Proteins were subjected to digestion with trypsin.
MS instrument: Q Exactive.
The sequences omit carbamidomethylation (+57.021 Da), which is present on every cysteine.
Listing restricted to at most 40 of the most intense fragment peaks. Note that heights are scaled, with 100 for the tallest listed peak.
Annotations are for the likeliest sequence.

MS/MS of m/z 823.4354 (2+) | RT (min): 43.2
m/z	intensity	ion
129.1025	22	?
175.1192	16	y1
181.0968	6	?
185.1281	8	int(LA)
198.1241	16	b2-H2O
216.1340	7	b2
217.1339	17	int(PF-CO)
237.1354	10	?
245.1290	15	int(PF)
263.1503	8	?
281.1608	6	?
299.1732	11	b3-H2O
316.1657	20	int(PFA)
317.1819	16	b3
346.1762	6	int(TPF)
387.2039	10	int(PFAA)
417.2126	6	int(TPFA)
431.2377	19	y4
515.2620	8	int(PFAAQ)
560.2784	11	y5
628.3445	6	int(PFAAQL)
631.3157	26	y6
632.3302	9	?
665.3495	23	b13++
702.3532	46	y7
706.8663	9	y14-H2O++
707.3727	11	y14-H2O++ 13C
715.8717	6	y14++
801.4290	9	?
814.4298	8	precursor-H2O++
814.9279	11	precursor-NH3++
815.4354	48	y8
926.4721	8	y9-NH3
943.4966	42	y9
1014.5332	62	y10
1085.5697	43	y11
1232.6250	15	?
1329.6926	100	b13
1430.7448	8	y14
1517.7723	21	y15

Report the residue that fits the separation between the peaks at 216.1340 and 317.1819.
The gap is 101.0479, which matches threonine (T), residue mass 101.0477.

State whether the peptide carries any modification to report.
No.

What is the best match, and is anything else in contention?
KSTPFAAQLAAENAAR, probability 99%

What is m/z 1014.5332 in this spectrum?
The ion y10 accounts for m/z 1014.5332: the last 10 residues (AQLAAENAAR), charge 1+.

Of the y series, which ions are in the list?
y1, y4, y5, y6, y7, y8, y9, y10, y11, y14 and y15.